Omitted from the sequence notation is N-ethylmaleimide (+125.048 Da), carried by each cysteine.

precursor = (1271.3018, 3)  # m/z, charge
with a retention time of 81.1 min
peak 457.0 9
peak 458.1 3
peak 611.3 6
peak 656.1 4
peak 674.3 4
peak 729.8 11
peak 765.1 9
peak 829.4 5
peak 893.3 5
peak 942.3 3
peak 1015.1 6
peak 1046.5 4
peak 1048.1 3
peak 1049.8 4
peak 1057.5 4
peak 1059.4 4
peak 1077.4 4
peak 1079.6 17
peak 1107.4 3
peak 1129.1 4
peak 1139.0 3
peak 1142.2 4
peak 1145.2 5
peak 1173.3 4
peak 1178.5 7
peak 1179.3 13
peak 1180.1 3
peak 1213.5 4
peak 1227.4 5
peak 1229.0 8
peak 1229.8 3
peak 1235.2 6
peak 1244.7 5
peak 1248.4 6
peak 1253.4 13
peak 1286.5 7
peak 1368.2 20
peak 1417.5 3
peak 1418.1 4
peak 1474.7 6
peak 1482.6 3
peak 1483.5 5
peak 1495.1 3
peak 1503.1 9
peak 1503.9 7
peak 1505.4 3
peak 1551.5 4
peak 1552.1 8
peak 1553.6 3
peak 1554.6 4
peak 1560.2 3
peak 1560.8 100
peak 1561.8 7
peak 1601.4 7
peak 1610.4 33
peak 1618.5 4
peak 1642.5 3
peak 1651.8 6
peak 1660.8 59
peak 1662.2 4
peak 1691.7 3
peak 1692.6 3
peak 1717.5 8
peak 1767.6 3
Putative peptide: NYTITVN[Deamidated]GNVYDVTVEENGAGAAPAARPAAAAAPAQAPK
Est. probability: 0.90
Competing matches: NYTITVNGN[Deamidated]VYDVTVEENGAGAAPAARPAAAAAPAQAPK - 0.05
Too few site-determining ions to place the modification firmly.
PTMs: deamidation on N7 | Monoisotopic mass: 3810.8813 Da | Mass error: +0.6 ppm | Explained intensity: 61% | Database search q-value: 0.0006 | Neutral mass: 3810.884 Da | Order not shown by the fragments: N1-Y2, N9-V10, Y11-D12, V13-T14, E17-A20, G21-A22, P24-A33, P34-K39
Peak assignments (top candidate): 611.3 y6, 674.3 b6-H2O, 729.8 y16 2+, 829.4 y19 2+, 1015.1 y23 2+, 1077.4 b10, 1079.6 y24 2+, 1129.1 y25 2+, 1142.2 b22 2+, 1179.3 y37 3+, 1229.0 y27 2+, 1368.2 y29 2+, 1474.7 y31 2+, 1503.1 y32 2+, 1552.1 y33-H2O 2+ or y33-NH3 2+, 1560.8 y33 2+, 1610.4 y34 2+, 1660.8 y35 2+, 1717.5 y36 2+

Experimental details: The digestion used trypsin. Data were collected with CID fragmentation on Orbitrap Fusion Lumos. Fragments were measured at unit resolution, so match them within 0.5 m/z.